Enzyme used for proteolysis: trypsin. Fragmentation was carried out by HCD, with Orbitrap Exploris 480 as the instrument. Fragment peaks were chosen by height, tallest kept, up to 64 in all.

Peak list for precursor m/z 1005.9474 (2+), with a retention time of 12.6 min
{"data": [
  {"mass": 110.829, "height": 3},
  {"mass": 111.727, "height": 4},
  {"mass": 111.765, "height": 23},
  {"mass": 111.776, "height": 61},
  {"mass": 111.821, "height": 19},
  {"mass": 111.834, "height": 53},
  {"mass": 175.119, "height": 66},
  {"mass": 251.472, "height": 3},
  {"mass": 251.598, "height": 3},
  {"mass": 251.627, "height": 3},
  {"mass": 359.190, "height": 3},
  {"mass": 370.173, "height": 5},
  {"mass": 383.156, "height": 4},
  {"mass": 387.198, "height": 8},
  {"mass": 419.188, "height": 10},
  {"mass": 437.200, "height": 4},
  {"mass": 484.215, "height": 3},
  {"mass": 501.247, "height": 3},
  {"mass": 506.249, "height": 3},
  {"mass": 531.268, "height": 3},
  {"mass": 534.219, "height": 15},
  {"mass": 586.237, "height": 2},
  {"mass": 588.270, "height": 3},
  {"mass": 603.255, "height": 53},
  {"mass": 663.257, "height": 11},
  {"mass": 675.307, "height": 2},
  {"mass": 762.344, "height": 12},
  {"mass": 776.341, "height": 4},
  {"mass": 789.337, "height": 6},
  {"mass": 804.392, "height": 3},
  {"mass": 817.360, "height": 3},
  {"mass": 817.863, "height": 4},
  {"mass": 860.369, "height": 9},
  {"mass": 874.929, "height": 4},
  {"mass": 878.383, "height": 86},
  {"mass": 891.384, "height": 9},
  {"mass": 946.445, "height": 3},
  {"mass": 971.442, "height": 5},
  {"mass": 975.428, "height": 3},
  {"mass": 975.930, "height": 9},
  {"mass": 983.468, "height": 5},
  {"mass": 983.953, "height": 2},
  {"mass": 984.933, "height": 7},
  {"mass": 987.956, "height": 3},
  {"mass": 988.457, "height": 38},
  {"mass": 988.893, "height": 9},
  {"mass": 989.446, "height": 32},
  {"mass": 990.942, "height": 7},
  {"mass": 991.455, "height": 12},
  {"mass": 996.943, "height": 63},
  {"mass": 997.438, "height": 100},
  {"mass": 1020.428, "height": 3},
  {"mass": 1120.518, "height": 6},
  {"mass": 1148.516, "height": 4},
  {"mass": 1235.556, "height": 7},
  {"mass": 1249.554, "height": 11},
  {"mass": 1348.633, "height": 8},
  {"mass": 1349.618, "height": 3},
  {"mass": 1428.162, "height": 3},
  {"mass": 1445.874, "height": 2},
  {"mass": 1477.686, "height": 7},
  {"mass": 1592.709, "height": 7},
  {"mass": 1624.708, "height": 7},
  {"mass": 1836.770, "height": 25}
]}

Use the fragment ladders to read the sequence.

Precursor record: m/z 1005.9474 | charge 2+ | neutral mass 2009.880 Da.

From a start of water plus a proton (19.018), the y ions read from the C-terminal end:
y1 175.119: +156.101 = R
y3 387.198: +212.079 = a gap consistent with D + P
y4 501.247: +114.049 = N
y5 588.270: +87.023 = S
y6 675.307: +87.037 = S
y7 762.344: +87.037 = S
y8 891.384: +129.040 = E
y9 1020.428: +129.044 = E
y10 1148.516: +128.088 = K
y11 1235.556: +87.040 = S
y12 1348.633: +113.077 = L/I
y13 1477.686: +129.053 = E
y14 1592.709: +115.023 = D
From the final y ion to the whole peptide (MH+): 418.18 = a gap, not read here

b series, read from the N-terminus, starting from a proton (1.007):
b? 419.188: +418.181 = a gap, not read here
b? 534.219: +115.031 = D
b? 663.257: +129.038 = E
b? 776.341: +113.084 = L/I
b? 991.455: +215.114 = a gap consistent with K + S
b? 1249.554: +258.099 = perhaps E + E
b? 1624.708: +375.154 = a gap, not read here
b? 1836.770: +212.062 = a gap consistent with D + P
Gap from the last b ion to MH+ - H2O: 156.11 = R

Combined: [418.181]DELSKEESSSN[212.062]R. These steps give only the mass of each gap. L stands for leucine or isoleucine, which have the same mass.

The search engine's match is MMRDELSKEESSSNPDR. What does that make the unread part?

418.181 = MMR (calculated 418.182)
212.062 = PD (calculated 212.080)
Calculated mass 2009.878 Da; observed 2009.880 Da.

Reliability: near certain
Peak assignments: 175.119 y1 | 370.173 y3-NH3 | 387.198 y3 | 419.188 b3 | 484.215 y4-NH3 | 501.247 y4 | 534.219 b4 | 588.270 y5 | 663.257 b5 | 675.307 y6 | 762.344 y7 | 776.341 b6 | 891.384 y8 | 991.455 b8 | 996.943 prec-H2O(2+) | 997.438 prec-NH3(2+) | 1020.428 y9 | 1120.518 b9 | 1148.516 y10 | 1235.556 y11 | 1249.554 b10 | 1348.633 y12 | 1477.686 y13 | 1592.709 y14 | 1624.708 b14 | 1836.770 b16